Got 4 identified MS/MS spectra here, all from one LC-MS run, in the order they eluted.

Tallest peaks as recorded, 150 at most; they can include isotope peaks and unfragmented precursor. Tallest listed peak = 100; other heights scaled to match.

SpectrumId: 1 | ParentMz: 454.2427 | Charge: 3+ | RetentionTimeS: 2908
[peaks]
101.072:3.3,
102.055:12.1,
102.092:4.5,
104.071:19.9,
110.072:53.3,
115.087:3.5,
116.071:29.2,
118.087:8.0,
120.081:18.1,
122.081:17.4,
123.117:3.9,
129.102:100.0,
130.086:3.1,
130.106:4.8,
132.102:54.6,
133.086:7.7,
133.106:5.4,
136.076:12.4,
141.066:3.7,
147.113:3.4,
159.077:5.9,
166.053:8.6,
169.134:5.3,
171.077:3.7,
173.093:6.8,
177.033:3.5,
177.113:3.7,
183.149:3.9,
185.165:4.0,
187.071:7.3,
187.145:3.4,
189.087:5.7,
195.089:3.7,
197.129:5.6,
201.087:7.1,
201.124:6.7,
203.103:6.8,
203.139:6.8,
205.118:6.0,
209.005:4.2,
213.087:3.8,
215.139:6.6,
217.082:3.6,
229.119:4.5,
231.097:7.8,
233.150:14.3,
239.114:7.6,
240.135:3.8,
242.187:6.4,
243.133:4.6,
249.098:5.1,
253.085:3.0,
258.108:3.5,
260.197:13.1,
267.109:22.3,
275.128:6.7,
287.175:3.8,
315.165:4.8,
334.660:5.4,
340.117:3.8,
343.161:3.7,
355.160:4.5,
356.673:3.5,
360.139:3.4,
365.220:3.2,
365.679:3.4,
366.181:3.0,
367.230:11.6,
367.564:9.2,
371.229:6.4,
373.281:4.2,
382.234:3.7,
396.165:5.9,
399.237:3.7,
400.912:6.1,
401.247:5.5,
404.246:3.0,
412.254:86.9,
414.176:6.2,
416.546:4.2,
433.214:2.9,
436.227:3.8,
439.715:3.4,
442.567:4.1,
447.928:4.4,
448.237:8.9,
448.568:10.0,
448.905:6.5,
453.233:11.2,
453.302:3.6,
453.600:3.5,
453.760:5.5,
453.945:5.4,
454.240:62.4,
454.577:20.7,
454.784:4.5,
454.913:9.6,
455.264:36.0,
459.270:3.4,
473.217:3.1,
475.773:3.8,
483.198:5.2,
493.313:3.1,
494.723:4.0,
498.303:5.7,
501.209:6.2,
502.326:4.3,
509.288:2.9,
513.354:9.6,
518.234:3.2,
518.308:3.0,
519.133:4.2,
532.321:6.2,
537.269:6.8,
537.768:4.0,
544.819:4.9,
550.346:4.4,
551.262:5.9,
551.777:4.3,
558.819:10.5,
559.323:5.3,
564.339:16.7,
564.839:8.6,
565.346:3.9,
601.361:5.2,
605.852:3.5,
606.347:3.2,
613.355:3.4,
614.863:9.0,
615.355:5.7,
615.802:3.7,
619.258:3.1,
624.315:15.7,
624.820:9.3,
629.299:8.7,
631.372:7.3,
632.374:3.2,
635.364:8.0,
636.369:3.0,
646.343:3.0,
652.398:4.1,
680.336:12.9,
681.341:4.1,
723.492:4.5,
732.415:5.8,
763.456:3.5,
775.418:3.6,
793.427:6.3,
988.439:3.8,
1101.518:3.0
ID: HEFSKTEELKL (prob. 0.99)
Peak labels:
454.240 parent³⁺
132.102 y1
110.072 H immonium
267.109 b2
454.577 parent³⁺ iso1
120.081 F immonium
260.197 y2
102.055 E immonium
448.568 parent-NH3³⁺
454.913 parent³⁺ iso2
448.237 parent-H2O³⁺
629.299 b5
239.114 a2
631.372 y5
448.905 parent-NH3³⁺ iso1
242.187 y2-H2O
371.229 int(ELK)
501.209 b4
414.176 b3
396.165 b3-H2O
551.262 b9²⁺
732.415 y6
133.106 y1 iso1
483.198 b4-H2O
249.098 b2-H2O
502.326 y4
373.281 y3
494.723 b8²⁺
988.439 b8
356.673 b6-H2O²⁺
360.139 int(TEE)
187.145 y3²⁺
613.355 y5-H2O
365.679 b6²⁺
632.374 y5 iso1
473.217 a4
366.181 b6²⁺ iso1
1101.518 b9
Likely co-fragmented peptide: REIVHKPGPITL [z=3] - y2 233.150, b3 399.237, b4 498.303, b5 635.364, b6 763.456

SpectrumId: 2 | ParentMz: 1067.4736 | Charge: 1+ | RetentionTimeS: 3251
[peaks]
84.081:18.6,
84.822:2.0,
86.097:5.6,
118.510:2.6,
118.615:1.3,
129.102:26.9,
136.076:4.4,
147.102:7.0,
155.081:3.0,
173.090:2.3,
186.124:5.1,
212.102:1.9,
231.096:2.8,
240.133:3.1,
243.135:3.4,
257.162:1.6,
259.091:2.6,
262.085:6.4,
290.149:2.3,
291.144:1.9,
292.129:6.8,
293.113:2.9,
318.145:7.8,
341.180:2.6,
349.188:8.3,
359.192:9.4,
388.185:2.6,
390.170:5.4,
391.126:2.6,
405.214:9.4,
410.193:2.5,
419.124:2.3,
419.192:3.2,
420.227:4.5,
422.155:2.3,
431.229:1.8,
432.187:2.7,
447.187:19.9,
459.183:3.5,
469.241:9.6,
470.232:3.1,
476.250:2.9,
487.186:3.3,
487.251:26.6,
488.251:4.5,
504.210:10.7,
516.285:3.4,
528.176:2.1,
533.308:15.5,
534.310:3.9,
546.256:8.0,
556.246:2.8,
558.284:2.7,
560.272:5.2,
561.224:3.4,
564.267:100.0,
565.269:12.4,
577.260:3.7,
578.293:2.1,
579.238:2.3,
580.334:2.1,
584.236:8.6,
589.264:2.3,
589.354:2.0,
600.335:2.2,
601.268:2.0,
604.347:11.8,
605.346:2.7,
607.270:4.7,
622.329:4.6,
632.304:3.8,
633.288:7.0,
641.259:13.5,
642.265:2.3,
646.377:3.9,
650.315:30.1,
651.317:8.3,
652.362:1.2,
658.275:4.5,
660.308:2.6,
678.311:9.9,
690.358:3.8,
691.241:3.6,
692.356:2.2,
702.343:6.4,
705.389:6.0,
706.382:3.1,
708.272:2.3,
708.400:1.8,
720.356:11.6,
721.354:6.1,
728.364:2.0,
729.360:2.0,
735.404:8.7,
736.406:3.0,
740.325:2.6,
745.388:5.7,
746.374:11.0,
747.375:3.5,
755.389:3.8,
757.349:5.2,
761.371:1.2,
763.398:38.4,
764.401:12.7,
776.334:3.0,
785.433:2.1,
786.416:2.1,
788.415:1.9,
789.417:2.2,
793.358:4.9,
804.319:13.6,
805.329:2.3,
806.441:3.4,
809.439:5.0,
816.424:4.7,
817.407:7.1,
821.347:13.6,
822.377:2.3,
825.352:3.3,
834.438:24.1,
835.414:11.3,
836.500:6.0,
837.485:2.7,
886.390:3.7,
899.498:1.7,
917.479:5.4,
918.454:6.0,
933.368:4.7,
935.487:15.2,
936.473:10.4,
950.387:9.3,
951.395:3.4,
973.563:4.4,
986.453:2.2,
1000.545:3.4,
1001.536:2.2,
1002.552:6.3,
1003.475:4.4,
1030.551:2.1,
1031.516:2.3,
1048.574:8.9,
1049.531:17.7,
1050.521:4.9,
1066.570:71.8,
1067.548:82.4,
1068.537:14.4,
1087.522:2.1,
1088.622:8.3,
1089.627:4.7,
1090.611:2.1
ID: LEM(ox)NPGYEV (prob. 0.99)
Peak labels:
564.267 y5
447.187 int(PGYE)
804.319 b7-NH3
821.347 b7
641.259 b6-NH3
565.269 y5 iso1
504.210 b4
678.311 y6
950.387 b8
584.236 b5-NH3
546.256 y5-H2O
318.145 int(PGY)
86.097 L/I immonium
390.170 b3
757.349 b7-CH4SO
793.358 a7
933.368 b8-NH3
658.275 b6
136.076 Y immonium
1003.475 parent-CH4SO
886.390 b8-CH4SO
951.395 b8 iso1
243.135 b2
487.186 b4-NH3
825.352 y7
432.187 int(NPGY)
660.308 y6-H2O
391.126 int(EM(ox)N)
410.193 y3
805.329 b7-NH3 iso1
642.265 b6-NH3 iso1
601.268 b5
Likely co-fragmented peptide: TEKQYIATI [z=1] - b2 231.096, b3 359.192, b4 487.251, y5 580.334, b5 650.315, b6 763.398, b7 834.438, b8 935.487

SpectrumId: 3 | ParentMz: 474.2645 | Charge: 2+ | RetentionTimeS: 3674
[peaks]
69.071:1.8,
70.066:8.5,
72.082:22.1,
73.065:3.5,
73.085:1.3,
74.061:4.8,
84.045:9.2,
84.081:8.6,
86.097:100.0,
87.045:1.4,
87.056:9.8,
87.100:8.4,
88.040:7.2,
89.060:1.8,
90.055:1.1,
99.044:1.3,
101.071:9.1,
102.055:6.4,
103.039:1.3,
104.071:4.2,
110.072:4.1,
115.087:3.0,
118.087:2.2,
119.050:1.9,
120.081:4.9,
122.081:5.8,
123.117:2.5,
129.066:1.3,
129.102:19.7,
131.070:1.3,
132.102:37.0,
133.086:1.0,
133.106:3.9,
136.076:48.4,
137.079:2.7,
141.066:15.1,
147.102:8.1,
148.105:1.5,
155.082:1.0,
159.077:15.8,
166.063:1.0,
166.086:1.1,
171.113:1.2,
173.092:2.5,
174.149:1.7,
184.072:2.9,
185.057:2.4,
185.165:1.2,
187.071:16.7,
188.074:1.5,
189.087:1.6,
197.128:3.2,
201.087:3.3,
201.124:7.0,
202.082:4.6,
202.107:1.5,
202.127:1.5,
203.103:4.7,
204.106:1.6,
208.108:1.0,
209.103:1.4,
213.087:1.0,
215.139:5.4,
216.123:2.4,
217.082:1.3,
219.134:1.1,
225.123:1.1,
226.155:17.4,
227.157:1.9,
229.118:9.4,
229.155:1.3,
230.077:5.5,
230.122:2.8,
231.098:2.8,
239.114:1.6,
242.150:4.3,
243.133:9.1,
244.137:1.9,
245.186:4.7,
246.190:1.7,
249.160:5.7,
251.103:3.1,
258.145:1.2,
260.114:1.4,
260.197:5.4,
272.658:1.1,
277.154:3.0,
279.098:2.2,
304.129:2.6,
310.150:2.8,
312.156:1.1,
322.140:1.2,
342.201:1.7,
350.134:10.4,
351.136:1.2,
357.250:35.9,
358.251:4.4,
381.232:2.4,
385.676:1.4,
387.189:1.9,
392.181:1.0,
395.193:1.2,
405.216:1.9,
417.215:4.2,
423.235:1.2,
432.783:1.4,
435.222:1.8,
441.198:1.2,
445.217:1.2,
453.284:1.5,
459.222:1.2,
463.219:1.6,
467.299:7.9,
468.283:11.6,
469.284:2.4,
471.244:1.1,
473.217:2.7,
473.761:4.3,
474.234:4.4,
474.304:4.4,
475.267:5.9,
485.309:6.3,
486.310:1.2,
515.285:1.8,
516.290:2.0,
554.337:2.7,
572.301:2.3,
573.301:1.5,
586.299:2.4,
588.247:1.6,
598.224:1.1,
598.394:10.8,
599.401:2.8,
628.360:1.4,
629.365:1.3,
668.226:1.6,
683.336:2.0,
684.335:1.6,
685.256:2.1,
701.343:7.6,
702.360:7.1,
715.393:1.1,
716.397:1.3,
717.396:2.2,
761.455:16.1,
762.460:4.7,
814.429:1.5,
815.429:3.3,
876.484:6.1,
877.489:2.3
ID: ADYLQPKL (prob. 0.99)
Peak labels:
86.097 L/I immonium
136.076 Y immonium
132.102 y1
357.250 y3
226.155 int(PK)
187.071 b2
761.455 y6
159.077 a2
468.283 y4-NH3
598.394 y5
350.134 b3
84.045 Q-NH3 immonium
101.071 Q immonium
84.081 K-NH3 immonium
70.066 P immonium
87.100 L/I immonium iso1
467.299 y4-H2O
88.040 D immonium
485.309 y4
876.484 y7
249.160 int(YL-CO)
260.197 y2
762.460 y6 iso1
358.251 y3 iso1
242.150 int(LQ)
133.106 y1 iso1
251.103 int(DY-CO)
277.154 int(YL)
599.401 y5 iso1
137.079 Y immonium iso1
469.284 y4-NH3 iso1
381.232 y6²⁺
877.489 y7 iso1
279.098 int(DY)
405.216 int(YLQ)
227.157 int(PK) iso1
435.222 a4
463.219 b4
188.074 b2 iso1
351.136 b3 iso1
322.140 a3
486.310 y4 iso1
392.181 int(DYL)

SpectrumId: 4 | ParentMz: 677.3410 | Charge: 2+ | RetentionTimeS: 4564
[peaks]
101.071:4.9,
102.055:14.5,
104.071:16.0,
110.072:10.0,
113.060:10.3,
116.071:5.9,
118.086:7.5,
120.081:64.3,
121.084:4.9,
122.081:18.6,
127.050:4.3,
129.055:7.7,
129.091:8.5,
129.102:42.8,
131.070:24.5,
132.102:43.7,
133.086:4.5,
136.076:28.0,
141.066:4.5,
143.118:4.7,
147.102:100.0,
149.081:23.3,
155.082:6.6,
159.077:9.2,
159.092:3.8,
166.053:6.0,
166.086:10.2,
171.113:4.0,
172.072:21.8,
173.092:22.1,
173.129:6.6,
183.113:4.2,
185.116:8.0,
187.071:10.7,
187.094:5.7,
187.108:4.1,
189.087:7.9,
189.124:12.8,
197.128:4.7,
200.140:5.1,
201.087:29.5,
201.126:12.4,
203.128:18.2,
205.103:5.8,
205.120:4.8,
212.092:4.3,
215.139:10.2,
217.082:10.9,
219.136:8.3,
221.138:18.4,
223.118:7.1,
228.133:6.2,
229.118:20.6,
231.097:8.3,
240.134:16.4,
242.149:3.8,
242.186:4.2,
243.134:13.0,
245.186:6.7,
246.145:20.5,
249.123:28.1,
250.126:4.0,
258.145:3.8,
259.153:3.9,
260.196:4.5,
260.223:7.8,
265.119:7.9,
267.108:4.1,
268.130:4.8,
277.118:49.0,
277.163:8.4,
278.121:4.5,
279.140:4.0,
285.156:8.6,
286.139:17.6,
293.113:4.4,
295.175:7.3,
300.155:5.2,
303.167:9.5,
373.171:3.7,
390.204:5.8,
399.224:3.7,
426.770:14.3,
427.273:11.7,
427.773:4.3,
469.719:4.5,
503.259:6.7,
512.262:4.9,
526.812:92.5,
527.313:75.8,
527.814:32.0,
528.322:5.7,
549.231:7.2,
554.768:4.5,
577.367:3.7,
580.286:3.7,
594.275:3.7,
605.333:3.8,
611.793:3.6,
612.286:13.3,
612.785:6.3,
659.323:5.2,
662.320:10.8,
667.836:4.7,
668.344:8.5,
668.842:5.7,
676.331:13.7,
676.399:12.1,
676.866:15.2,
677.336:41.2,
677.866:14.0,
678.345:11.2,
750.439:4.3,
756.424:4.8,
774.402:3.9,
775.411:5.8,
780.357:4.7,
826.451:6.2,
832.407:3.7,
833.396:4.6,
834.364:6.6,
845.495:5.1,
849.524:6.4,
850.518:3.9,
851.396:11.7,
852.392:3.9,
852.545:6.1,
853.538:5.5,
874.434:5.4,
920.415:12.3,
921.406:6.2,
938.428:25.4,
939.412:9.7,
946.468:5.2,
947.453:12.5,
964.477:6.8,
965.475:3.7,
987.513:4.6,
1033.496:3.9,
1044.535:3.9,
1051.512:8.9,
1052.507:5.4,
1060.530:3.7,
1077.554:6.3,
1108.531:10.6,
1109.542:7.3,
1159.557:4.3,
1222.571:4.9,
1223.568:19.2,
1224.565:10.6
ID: FEIKM(ox)DASLGNL (prob. 0.99)
Peak labels:
120.081 F immonium
277.118 b2
132.102 y1
677.336 parent²⁺
249.123 a2
938.428 b8
229.118 y2-NH3
246.145 y2
286.139 y3-NH3
240.134 int(SLG-H2O)
102.055 E immonium
947.453 y9-NH3
920.415 b8-H2O
851.396 b7
1108.531 b10
303.167 y3
1051.512 b9
285.156 y3-H2O
668.344 parent-H2O²⁺
1109.542 b10 iso1
964.477 y9
834.364 b7-NH3
1077.554 y10
921.406 b8-NH3
228.133 y2-H2O
390.204 b3
668.842 parent-H2O²⁺ iso1
874.434 b8-CH4SO
1052.507 b9 iso1
946.468 y9-H2O
1222.571 b11
121.084 F immonium iso1
780.357 b6
833.396 b7-H2O
987.513 b9-CH4SO
278.121 b2 iso1
554.768 b10²⁺
469.719 b8²⁺
250.126 a2 iso1
1044.535 b10-CH4SO
1033.496 b9-H2O
852.392 b7 iso1
258.145 int(SLG)
965.475 y9 iso1
1060.530 y10-NH3
399.224 y4-NH3
611.793 b11²⁺

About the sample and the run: The sample material stems from Homo sapiens. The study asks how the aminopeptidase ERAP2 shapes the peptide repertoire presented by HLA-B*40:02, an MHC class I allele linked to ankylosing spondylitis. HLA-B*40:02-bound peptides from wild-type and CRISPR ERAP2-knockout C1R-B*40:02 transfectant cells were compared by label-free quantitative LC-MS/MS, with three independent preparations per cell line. No digest: the peptides were measured without adding a protease. Note that the data were acquired on Q Exactive with HCD fragmentation.